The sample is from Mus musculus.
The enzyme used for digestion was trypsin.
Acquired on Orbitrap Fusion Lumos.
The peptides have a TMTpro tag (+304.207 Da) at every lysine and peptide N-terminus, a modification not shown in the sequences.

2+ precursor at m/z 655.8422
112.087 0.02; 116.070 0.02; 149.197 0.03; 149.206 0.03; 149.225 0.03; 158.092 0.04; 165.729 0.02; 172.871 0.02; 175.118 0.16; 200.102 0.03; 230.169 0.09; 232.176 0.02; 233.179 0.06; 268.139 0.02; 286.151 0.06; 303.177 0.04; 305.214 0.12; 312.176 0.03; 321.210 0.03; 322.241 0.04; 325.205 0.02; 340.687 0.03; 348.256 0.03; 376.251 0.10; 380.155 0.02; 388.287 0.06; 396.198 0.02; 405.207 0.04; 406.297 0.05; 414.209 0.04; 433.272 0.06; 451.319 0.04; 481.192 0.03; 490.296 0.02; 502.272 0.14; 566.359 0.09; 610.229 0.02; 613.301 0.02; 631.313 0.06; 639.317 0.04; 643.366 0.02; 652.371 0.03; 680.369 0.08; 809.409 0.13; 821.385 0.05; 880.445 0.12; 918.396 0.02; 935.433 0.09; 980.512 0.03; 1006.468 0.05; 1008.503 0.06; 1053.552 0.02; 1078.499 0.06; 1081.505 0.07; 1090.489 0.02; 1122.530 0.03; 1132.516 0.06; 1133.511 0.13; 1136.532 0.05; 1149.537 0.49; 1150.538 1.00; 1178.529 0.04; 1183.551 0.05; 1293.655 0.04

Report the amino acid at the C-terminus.
R (arginine).

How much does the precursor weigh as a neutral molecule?
Computed: 1309.670 Da. Method: (m/z − 1.00728) × 2.

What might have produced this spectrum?
ANW[Trp->Kynurenin]EAQQR
Certainty: very likely

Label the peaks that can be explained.
112.087 [immonium R-NH3]; 158.092 [y1-NH3]; 175.118 [y1]; 286.151 [y2-NH3]; 303.177 [y2]; 305.214 [tag ion]; 348.256 [a1]; 376.251 [b1]; 414.209 [y3-NH3]; 490.296 [b2]; 502.272 [y4]; 613.301 [y5-H2O]; 631.313 [y5]; 652.371 [a3]; 680.369 [b3]; 809.409 [b4]; 821.385 [y6]; 880.445 [b5]; 918.396 [y7-NH3]; 935.433 [y7]; 980.512 [a6]; 1008.503 [b6]

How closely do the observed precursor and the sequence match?
That is an error of -0.1 ppm, since the calculated m/z is 655.8423.

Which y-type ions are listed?
y1, y2, y4, y5, y6 and y7.

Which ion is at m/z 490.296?
It is b2 at m/z 490.296: the first 2 residues (AN), charge 1+.

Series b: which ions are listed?
b1, b2, b3, b4, b5 and b6.